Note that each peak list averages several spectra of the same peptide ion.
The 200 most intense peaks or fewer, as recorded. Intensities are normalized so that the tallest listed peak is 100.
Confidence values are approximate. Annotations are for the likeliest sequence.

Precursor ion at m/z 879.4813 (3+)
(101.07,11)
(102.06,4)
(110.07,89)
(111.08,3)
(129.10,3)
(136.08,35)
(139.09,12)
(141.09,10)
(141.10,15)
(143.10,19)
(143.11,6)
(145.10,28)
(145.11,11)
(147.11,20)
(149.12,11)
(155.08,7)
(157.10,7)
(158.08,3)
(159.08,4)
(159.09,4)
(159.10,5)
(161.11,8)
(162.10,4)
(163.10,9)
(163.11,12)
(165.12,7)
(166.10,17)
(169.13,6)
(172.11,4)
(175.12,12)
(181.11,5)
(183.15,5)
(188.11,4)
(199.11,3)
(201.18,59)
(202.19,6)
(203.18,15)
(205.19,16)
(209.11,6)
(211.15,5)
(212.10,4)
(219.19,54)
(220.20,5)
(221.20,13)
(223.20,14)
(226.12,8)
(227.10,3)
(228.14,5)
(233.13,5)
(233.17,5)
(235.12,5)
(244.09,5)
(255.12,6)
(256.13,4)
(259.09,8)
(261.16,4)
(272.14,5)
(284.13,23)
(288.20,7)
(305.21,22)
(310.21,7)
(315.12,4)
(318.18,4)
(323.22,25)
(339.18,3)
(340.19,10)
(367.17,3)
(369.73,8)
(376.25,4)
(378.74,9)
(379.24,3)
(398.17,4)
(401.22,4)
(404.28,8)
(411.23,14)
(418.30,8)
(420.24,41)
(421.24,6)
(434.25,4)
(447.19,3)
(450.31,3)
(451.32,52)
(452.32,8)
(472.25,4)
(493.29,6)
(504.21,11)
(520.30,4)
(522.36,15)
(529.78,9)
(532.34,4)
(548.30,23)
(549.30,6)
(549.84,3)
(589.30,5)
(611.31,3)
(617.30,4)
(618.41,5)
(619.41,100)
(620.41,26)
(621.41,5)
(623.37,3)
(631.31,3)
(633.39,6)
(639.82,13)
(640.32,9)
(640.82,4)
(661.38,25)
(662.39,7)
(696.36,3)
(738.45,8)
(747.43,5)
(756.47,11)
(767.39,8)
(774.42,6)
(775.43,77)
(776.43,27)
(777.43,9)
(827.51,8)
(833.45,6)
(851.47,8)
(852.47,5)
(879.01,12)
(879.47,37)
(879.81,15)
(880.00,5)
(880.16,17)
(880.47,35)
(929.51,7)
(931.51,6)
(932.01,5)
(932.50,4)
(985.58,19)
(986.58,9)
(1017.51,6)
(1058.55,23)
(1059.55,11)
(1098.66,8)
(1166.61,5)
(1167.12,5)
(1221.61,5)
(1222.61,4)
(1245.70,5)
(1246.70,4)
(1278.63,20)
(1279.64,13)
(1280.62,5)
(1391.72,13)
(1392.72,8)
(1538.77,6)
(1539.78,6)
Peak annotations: {"101.07": "Imm-Q", "102.06": "Imm-E", "110.07": "Imm-H", "111.08": "Imm-H M+1", "136.08": "Imm-Y", "155.08": "PG internal", "159.08": "GT internal", "181.11": "AH-CO internal", "209.11": "AH internal", "212.10": "NP internal", "228.14": "LN internal", "233.17": "LF-CO internal", "235.12": "HP internal", "261.16": "LF internal", "284.13": "PGE internal", "305.21": "cleaved tag", "310.21": "y3^2", "318.18": "GLF internal", "367.17": "GTAH internal", "378.74": "y4^2", "379.24": "y4^2 M+1", "398.17": "NPGE internal", "420.24": "b1", "421.24": "b1 M+1", "447.19": "PGEY internal", "451.32": "y1", "452.32": "y1 M+1", "493.29": "y7^2", "504.21": "PGEYG internal", "520.30": "a2", "522.36": "y2", "548.30": "b2", "549.30": "b2 M+1", "549.84": "y8^2", "617.30": "PGEYGL internal", "619.41": "y3", "620.41": "y3 M+1", "621.41": "y3 M+2", "623.37": "y9^2", "633.39": "a3", "661.38": "b3", "662.39": "b3 M+1", "738.45": "y4-H2O", "747.43": "a4", "756.47": "y4", "775.43": "b4", "776.43": "b4 M+1", "777.43": "b4 M+2", "827.51": "y5", "879.47": "precursor^3", "879.81": "precursor^3 M+1", "929.51": "b6", "931.51": "y15^2", "932.01": "y15^2 M+1", "932.50": "y15^2 M+2", "985.58": "y7", "986.58": "y7 M+1", "1058.55": "b7", "1059.55": "b7 M+1", "1098.66": "y8", "1221.61": "b8", "1222.61": "b8 M+1", "1278.63": "b9", "1279.64": "b9 M+1", "1391.72": "b10", "1392.72": "b10 M+1", "1538.77": "b11", "1539.78": "b11 M+1"}
Top hit: (itraq8)-DQLNPGEYGLFLGTAHPAK(itraq8) (confidence 99%)
PTMs: an iTRAQ 8-plex tag on the N-terminus and an iTRAQ 8-plex tag on K19
Backbone bonds with an ion: 16 of 18
Organism: Escherichia coli
Order not fixed by the main ion series: P5-G6, G13-T14

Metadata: Sample source (organism): Escherichia coli. Fragmentation = HCD.